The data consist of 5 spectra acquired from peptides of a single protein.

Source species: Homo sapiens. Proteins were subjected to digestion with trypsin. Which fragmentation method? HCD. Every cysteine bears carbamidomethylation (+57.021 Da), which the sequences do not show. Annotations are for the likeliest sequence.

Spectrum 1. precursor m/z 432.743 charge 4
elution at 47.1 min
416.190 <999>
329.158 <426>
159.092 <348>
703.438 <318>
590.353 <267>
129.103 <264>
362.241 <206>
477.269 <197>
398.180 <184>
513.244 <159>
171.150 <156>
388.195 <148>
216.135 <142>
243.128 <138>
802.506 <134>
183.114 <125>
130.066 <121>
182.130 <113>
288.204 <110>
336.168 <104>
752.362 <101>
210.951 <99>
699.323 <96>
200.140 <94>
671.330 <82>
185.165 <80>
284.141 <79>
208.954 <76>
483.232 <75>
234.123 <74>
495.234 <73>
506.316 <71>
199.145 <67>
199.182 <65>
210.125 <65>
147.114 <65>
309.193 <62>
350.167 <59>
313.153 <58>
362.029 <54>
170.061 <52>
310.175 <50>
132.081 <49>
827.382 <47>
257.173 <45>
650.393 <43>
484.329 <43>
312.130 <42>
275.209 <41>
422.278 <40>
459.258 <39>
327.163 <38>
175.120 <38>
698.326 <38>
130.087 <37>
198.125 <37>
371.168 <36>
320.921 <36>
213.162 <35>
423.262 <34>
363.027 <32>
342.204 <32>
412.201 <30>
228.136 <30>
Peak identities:
| m/z | ion |
|---|---|
| 147.11 | y1 |
| 275.21 | y2 |
| 362.24 | y3 |
| 477.27 | y4 |
| 590.35 | y5 |
| 703.44 | y6 |
| 802.51 | y7 |
| 329.16 | b3 |
| 416.19 | b4 |
| 513.24 | b5 |
| 699.32 | b6 |
| 350.17 | b6(2+) |
| 827.38 | b7 |
| 129.10 | y1-18 |
| 130.09 | y1-17 |
| 459.26 | y4-18 |
| 506.32 | y9-18(2+) |
| 312.13 | b3-17 |
| 398.18 | b4-18 |
| 495.23 | b5-18 |
| 388.20 | a4 |
| 671.33 | a6 |
| 171.15 | int(VV-28) |
| 185.17 | int(VL-28) |
| 198.13 | int(SK-18) |
| 199.15 | int(VV) |
| 200.14 | int(QV-28) |
| 213.16 | int(VL) |
| 216.14 | int(SK) |
| 228.14 | int(QV) |
| 284.14 | int(PW) |
| 342.20 | int(LLD) |
| 412.20 | int(PWQ) |
| 159.09 | immonium W |
Candidate: RGDSPWQVVLLDSKK (near certain)

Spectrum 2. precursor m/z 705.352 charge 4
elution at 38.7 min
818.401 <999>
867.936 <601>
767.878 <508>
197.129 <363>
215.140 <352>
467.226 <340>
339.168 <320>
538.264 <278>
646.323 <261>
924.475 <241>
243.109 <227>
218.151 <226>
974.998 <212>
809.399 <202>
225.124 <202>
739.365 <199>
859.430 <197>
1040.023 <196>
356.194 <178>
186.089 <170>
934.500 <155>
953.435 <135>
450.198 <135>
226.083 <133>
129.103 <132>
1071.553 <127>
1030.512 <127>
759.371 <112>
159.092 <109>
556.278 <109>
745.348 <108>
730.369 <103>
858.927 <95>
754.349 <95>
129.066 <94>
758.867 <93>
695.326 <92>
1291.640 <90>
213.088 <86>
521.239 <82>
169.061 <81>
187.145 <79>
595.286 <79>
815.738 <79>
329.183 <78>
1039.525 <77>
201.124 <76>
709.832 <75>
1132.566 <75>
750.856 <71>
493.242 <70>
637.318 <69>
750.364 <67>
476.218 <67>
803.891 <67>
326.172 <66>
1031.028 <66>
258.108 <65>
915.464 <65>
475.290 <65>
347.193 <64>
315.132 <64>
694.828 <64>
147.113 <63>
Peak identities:
| m/z | ion |
|---|---|
| 147.11 | y1 |
| 218.15 | y2 |
| 347.19 | y3 |
| 475.29 | y4 |
| 934.50 | y8 |
| 1071.55 | y9 |
| 1291.64 | y11 |
| 646.32 | y11(2+) |
| 739.37 | y12(2+) |
| 493.24 | y12(3+) |
| 767.88 | y13(2+) |
| 818.40 | y14(2+) |
| 867.94 | y15(2+) |
| 924.48 | y16(2+) |
| 975.00 | y17(2+) |
| 1039.53 | y18(2+) |
| 859.43 | y23(3+) |
| 556.28 | b5 |
| 129.10 | y1-18 |
| 201.12 | y2-17 |
| 637.32 | y11-18(2+) |
| 730.37 | y12-18(2+) |
| 758.87 | y13-18(2+) |
| 759.37 | y13-17(2+) |
| 809.40 | y14-18(2+) |
| 858.93 | y15-18(2+) |
| 915.46 | y16-18(2+) |
| 1030.51 | y18-18(2+) |
| 225.12 | b2-18 |
| 339.17 | b3-18 |
| 467.23 | b4-18 |
| 538.26 | b5-18 |
| 595.29 | b6-18 |
| 953.44 | b9-18 |
| 215.14 | a2 |
| 329.18 | a3 |
| 129.07 | int(AG) |
| 186.09 | int(GQ) |
| 243.11 | int(NQ) |
| 258.11 | int(QE) |
| 315.13 | int(GQE) |
| 356.19 | int(LNQ) |
| 159.09 | immonium W |
Candidate: ELNQAGQETLVTGWGYHSSREKEAK (near certain)

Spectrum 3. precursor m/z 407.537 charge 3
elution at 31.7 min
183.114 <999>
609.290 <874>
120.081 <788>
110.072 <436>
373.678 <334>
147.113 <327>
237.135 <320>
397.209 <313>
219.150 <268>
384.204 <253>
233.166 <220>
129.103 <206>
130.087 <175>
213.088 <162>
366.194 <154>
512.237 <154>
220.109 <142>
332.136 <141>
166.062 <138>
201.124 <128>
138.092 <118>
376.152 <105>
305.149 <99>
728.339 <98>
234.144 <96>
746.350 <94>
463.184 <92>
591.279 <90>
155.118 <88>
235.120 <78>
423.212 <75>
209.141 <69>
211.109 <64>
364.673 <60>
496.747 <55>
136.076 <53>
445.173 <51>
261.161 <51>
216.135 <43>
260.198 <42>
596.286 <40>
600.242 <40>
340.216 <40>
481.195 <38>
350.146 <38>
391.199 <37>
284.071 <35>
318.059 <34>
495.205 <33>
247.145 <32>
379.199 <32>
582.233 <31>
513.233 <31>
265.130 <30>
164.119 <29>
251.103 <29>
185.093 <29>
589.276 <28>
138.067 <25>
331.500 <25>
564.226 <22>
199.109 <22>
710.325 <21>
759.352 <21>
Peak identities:
| m/z | ion |
|---|---|
| 147.11 | y1 |
| 234.14 | y2 |
| 397.21 | y3 |
| 199.11 | y3(2+) |
| 512.24 | y4 |
| 609.29 | y5 |
| 305.15 | y5(2+) |
| 746.35 | y6 |
| 373.68 | y6(2+) |
| 423.21 | y7(2+) |
| 496.75 | y8(2+) |
| 331.50 | y8(3+) |
| 129.10 | y1-18 |
| 130.09 | y1-17 |
| 216.14 | y2-18 |
| 379.20 | y3-18 |
| 591.28 | y5-18 |
| 728.34 | y6-18 |
| 364.67 | y6-18(2+) |
| 211.11 | b2-18 |
| 201.12 | a2 |
| 185.09 | int(PN[Deamidated]-28) |
| 209.14 | int(VH-28) |
| 213.09 | int(PN[Deamidated]) |
| 219.15 | int(VF-28) |
| 235.12 | int(HP) |
| 237.14 | int(VH) |
| 247.15 | int(VF) |
| 251.10 | int(YS) |
| 350.15 | int(HPN[Deamidated]) |
| 376.15 | int(PN[Deamidated]Y) |
| 384.20 | int(FVH) |
| 463.18 | int(PN[Deamidated]YS) |
| 110.07 | immonium H |
| 120.08 | immonium F |
| 136.08 | immonium Y |
Candidate: EVFVHPN[Deamidated]YSK (near certain)

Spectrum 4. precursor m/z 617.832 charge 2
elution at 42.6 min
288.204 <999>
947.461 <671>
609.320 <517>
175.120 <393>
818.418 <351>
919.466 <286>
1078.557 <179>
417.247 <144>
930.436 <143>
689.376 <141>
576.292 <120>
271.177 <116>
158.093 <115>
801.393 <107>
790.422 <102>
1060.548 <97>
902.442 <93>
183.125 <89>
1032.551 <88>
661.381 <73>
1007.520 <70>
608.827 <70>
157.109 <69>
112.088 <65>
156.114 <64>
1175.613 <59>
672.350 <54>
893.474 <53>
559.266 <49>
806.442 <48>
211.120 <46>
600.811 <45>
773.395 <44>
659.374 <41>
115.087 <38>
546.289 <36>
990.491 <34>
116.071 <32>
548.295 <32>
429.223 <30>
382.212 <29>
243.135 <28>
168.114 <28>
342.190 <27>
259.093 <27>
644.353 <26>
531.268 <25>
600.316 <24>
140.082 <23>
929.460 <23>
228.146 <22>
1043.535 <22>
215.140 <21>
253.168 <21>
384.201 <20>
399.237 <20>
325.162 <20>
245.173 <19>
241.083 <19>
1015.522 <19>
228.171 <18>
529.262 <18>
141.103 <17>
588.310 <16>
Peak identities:
| m/z | ion |
|---|---|
| 175.12 | y1 |
| 288.20 | y2 |
| 417.25 | y3 |
| 546.29 | y4 |
| 659.37 | y5 |
| 806.44 | y6 |
| 893.47 | y7 |
| 1007.52 | y8 |
| 1078.56 | y9 |
| 228.15 | b2 |
| 342.19 | b3 |
| 429.22 | b4 |
| 576.29 | b5 |
| 689.38 | b6 |
| 818.42 | b7 |
| 947.46 | b8 |
| 1060.55 | b9 |
| 157.11 | y1-18 |
| 158.09 | y1-17 |
| 271.18 | y2-17 |
| 399.24 | y3-18 |
| 529.26 | y4-17 |
| 990.49 | y8-17 |
| 531.27 | y9-17(2+) |
| 211.12 | b2-17 |
| 325.16 | b3-17 |
| 559.27 | b5-17 |
| 672.35 | b6-17 |
| 801.39 | b7-17 |
| 929.46 | b8-18 |
| 930.44 | b8-17 |
| 548.30 | a5 |
| 661.38 | a6 |
| 790.42 | a7 |
| 919.47 | a8 |
| 1032.55 | a9 |
| 608.83 | parent-18(2+) |
| 609.32 | parent-17(2+) |
| 215.14 | int(LE-28) |
| 241.08 | int(EE-18) |
| 243.14 | int(LE) |
| 259.09 | int(EE) |
| 112.09 | immonium R-17 |
Candidate: RANSFLEELR (near certain)

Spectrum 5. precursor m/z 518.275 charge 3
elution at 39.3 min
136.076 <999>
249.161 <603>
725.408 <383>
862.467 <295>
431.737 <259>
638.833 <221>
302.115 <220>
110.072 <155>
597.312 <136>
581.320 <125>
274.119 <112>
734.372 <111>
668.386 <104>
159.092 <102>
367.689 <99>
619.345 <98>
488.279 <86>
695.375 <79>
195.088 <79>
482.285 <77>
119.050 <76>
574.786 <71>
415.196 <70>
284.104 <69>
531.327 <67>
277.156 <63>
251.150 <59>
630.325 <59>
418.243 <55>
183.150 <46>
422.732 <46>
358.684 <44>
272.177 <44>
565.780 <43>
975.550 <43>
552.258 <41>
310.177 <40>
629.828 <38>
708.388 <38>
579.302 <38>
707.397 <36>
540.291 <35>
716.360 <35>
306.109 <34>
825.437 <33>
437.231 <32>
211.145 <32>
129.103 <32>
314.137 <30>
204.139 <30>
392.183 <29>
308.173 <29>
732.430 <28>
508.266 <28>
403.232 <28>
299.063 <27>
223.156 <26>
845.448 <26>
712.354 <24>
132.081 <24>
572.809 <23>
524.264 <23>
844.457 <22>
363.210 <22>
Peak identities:
| m/z | ion |
|---|---|
| 418.24 | y3 |
| 531.33 | y4 |
| 668.39 | y5 |
| 725.41 | y6 |
| 363.21 | y6(2+) |
| 862.47 | y7 |
| 431.74 | y7(2+) |
| 975.55 | y8 |
| 488.28 | y8(2+) |
| 581.32 | y9(2+) |
| 638.83 | y10(2+) |
| 695.38 | y11(2+) |
| 277.16 | b2 |
| 392.18 | b3 |
| 129.10 | y1-18 |
| 707.40 | y6-18 |
| 844.46 | y7-18 |
| 845.45 | y7-17 |
| 422.73 | y7-18(2+) |
| 572.81 | y9-17(2+) |
| 629.83 | y10-18(2+) |
| 630.33 | y10-17(2+) |
| 249.16 | a2 |
| 195.09 | int(HG) |
| 223.16 | int(IH-28) |
| 251.15 | int(IH) |
| 274.12 | int(DW-28) |
| 302.12 | int(DW) |
| 308.17 | int(IHG) |
| 415.20 | int(LDW) |
| 437.23 | int(WIH) |
| 552.26 | int(DWIH) |
| 110.07 | immonium H |
| 136.08 | immonium Y |
| 159.09 | immonium W |
Candidate: YLDWIHGHIRDK (near certain)

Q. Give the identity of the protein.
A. Vitamin K-dependent protein C (PROC, P04070).

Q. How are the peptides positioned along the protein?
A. RANSFLEELR (42-51), RGDSPWQVVLLDSKK (220-234), EVFVHPNYSK (284-293), ELNQAGQETLVTGWGYHSSREKEAK (329-353), YLDWIHGHIRDK (441-452).

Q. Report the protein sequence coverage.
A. Of the 461 residues in the protein, the peptides cover 72, or 16%.